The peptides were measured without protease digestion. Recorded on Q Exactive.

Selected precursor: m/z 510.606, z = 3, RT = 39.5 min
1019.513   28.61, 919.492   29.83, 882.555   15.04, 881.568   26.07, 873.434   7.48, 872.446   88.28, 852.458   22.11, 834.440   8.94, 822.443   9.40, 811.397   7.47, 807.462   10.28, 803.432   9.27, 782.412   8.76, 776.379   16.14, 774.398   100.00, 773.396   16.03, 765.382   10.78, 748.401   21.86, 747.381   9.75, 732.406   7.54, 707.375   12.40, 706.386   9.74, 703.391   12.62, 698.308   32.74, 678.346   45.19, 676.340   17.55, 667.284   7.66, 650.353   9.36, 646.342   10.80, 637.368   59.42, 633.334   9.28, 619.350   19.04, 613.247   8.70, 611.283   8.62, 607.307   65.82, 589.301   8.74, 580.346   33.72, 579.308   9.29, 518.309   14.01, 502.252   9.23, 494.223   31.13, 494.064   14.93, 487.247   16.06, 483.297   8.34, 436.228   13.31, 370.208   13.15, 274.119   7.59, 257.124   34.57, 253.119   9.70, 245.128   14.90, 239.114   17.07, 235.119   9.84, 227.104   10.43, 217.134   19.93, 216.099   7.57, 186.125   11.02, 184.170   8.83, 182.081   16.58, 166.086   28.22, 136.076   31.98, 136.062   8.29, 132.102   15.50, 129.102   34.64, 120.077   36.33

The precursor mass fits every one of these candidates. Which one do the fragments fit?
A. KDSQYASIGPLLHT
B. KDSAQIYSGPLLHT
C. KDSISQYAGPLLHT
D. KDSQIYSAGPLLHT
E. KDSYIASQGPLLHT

Answer: E
Matches (b and y ions) = 6 for A, 6 for B, 6 for C, 6 for D and 11 for E.

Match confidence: 0.99
Peak assignments:
257.124  y2
370.208  y3
483.297  y4
580.346  y5
637.368  y6
852.458  y8
166.086  b3^2
494.223  b4
607.307  b5
678.346  b6
765.382  b7
239.114  y2-H2O
619.350  y6-H2O
748.401  y7-NH3
834.440  y8-H2O
227.104  b2-NH3
589.301  b5-H2O
650.353  a6
136.076  immonium Y